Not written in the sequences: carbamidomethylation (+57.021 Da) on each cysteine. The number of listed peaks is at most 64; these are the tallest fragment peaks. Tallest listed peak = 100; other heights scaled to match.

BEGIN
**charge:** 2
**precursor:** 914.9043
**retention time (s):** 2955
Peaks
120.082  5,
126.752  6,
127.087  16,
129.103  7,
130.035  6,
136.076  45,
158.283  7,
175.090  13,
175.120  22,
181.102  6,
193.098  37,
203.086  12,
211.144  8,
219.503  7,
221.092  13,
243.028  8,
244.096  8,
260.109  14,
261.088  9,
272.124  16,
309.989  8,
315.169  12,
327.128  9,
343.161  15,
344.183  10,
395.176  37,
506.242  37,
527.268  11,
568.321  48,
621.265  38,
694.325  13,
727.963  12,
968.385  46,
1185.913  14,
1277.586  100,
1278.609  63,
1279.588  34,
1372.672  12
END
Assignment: AMGYQ[+0.9840]PLVTMDDAMER 85%; alternatively AMGYQPLVTMDDAMER with an M+1 precursor 5%
Mods: deamidation on Q5 | Monoisotopic mass: 1827.7841 Da | Share of listed intensity explained: 49% | Source protein: Sterol-4-alpha-carboxylate 3-dehydrogenase, decarboxylating (NSDHL, Q15738) | Taxon: Homo sapiens | Observed mass: 1827.794 Da | Residues the ladder does not order: A1-M2, Y4-Q5, P6-V8, T9-D11, A13-E15
What each peak is (first sequence):
1277.586	y11
968.385	y8
136.076	imm. Y
621.265	y5
506.242	y4
193.098	int(GY-CO)
175.120	y1
260.109	b3
221.092	int(GY)
175.090	a2
203.086	b2
211.144	int(PL)

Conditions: The sample originates from Homo sapiens. Enzyme: trypsin. Precursors were fragmented using HCD.